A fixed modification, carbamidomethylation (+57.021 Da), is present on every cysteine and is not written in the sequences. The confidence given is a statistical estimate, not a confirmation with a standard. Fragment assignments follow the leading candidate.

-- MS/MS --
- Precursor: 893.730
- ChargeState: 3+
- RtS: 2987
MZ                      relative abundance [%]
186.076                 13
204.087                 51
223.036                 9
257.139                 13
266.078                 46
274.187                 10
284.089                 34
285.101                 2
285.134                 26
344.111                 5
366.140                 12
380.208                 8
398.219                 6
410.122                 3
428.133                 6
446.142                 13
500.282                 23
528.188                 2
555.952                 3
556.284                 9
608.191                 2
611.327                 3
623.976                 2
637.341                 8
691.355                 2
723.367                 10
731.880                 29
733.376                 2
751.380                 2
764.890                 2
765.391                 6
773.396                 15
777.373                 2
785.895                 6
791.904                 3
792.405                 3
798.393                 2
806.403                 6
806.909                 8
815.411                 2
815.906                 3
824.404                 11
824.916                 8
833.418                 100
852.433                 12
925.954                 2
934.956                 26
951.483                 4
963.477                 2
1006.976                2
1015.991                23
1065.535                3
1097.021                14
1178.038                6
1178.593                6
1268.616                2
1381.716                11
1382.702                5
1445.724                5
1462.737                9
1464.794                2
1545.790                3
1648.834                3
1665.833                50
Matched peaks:
274.187  y2
500.282  y4
637.341  y5
751.380  y6
852.433  y7
1065.535  y9
285.134  b2
398.219  b3
611.327  b5
963.477  b8
733.376  y6-H2O
380.208  b3-H2O
257.139  a2
186.076  HexNAc-H2O
204.087  HexNAc
366.140  HexHexNAc
528.188  Hex2HexNAc
555.952  Y1^3+
731.880  Y0^2+
833.418  Y1^2+
934.956  Y2^2+
1015.991  Y3^2+
1097.021  Y4^2+
1178.038  Y5^2+
1462.737  Y0
1665.833  Y1
Rank 1: HFIN(HexNAc2Hex5)VTNHPEVR 0.90
Modifications: an N-glycan of composition HexNAc2Hex5 on N4
Chemical formula: C111H175N23O53
Monoisotopic mass: 2678.1706 Da
Explained intensity: 63%
Source protein: Vitellogenin (NEMVEDRAFT_v1g205229, A7S177)
Residues: 620-631
Species: Nematostella vectensis
Observed mass: 2678.168 Da
Stretches of unproven order: H1-F2, N4-V5, P9-E10, V11-R12

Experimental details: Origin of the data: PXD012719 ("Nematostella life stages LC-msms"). Species sampled: Nematostella vectensis. The proteins were cleaved with trypsin. MS/MS on Q Exactive, fragmentation by HCD.